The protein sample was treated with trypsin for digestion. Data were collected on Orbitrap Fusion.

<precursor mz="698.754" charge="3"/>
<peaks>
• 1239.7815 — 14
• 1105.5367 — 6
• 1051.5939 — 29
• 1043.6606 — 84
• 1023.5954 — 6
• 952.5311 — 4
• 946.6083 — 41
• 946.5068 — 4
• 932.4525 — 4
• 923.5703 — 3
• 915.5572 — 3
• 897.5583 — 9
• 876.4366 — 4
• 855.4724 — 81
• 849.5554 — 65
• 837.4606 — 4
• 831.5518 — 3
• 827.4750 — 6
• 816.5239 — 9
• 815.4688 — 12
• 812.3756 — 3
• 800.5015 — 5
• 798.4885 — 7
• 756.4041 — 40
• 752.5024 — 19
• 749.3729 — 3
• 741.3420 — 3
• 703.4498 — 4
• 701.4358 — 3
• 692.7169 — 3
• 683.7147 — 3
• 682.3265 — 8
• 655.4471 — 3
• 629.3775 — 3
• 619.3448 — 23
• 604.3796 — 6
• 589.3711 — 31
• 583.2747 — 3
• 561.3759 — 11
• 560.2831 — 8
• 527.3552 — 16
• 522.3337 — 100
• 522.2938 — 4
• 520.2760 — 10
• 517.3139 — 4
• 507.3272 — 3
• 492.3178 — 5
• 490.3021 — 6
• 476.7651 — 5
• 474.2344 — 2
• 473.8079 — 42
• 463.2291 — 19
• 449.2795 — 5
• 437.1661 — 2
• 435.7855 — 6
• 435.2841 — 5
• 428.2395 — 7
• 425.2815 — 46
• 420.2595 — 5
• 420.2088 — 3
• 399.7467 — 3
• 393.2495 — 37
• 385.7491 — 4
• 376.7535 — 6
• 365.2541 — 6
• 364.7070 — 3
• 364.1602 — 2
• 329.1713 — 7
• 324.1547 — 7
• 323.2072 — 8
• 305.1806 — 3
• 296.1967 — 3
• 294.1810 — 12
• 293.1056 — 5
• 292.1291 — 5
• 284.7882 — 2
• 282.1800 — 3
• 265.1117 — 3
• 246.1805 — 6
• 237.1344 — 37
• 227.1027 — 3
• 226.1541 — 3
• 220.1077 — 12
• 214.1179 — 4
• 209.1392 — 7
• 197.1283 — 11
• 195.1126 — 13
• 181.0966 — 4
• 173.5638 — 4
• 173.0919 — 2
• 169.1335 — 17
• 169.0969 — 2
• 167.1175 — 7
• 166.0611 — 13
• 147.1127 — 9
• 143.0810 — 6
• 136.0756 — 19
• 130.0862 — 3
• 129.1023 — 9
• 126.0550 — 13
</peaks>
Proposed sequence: VHPEPPVVPVPPPPKPAIVK
Probability: 99%
Other possibilities: -
Chemical formula: C102H164N24O23
Monoisotopic mass: 2093.2401 Da
Explained intensity: 79%
Bonds covered: 15 of 19
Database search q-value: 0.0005
Observed mass: 2093.240 Da
Order taken from the database: V1-H2, P3-E4, P16-I18
Peak identities:
- 147.1127: y(1) +K
- 246.1805: y(2) +V
- 527.3552: y(5) +PAI
- 655.4471: y(6) +K
- 752.5024: y(7) +P
- 376.7535: y(7)++
- 849.5554: y(8) +P
- 425.2815: y(8)++
- 946.6083: y(9) +P
- 473.8079: y(9)++
- 1043.6606: y(10) +P
- 522.3337: y(10)++
- 1239.7815: y(12) +PV
- 237.1344: b(2) +VH
- 463.2291: b(4) +PE
- 560.2831: b(5) +P
- 329.1713: b(6)++ +P
- 756.4041: b(7) +V
- 855.4724: b(8) +V
- 428.2395: b(8)++
- 952.5311: b(9) +P
- 476.7651: b(9)++
- 1051.5939: b(10) +V
- 129.1023: y(1)-H2O
- 130.0862: y(1)-NH3
- 837.4606: b(8)-H2O
- 209.1392: a(2)
- 827.4750: a(8)
- 1023.5954: a(10)
- 167.1175: PP-CO internal
- 169.0969: PA internal
- 169.1335: PV-CO internal
- 195.1126: PP internal
- 197.1283: PV internal
- 226.1541: PK internal
- 227.1027: PE internal
- 282.1800: PAI internal
- 294.1810: PPV internal
- 296.1967: PVV internal
- 323.2072: PPK internal
- 324.1547: PEP internal
- 364.1602: HPE internal
- 393.2495: PPVV internal
- 420.2595: PPPK internal
- 490.3021: PPVVP internal
- 492.3178: PVVPV internal
- 507.3272: PKPAI internal
- 517.3139: PPPPK internal
- 520.2760: PEPPV internal
- 589.3711: PPVVPV internal
- 604.3796: PPKPAI internal
- 619.3448: PEPPVV internal